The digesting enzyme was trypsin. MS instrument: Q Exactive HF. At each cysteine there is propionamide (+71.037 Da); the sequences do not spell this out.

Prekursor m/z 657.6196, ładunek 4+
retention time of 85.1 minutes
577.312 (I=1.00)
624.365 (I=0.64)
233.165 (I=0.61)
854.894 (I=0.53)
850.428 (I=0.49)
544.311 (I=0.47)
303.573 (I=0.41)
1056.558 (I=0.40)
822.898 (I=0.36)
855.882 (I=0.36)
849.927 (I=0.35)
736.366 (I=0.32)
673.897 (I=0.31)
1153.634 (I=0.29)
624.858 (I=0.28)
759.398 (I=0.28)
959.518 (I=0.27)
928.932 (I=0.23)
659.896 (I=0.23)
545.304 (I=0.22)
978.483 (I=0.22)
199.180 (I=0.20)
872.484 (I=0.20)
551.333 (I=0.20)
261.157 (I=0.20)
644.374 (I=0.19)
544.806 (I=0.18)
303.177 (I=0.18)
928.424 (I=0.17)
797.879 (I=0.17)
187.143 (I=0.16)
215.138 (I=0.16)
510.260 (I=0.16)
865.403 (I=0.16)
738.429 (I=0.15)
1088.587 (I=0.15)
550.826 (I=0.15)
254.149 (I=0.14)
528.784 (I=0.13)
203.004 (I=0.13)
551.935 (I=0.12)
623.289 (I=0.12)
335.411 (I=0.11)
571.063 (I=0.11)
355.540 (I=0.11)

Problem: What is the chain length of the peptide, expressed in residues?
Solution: It contains 22 residues.

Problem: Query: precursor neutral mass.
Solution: 2626.449 Da = 4 × (m/z − 1.00728).

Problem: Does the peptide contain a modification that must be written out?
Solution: Nope.

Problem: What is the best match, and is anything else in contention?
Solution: KTDLRPIYIFVQPPSLDVLEQR (99%)

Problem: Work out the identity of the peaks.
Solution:
| m/z | ion |
|---|---|
| 303.177 | y2 |
| 510.260 | internal PPSLD |
| 528.784 | y9²⁺ |
| 545.304 | y4 |
| 550.826 | b9²⁺ |
| 577.312 | y10²⁺ |
| 624.365 | b10²⁺ |
| 644.374 | y5 |
| 673.897 | b11²⁺ |
| 759.398 | y6 |
| 872.484 | y7 |
| 959.518 | y8 |
| 1056.558 | y9 |
| 1153.634 | y10 |

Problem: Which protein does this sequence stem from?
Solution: Guanylate kinase (GUK1, P46195), residues 112 to 133.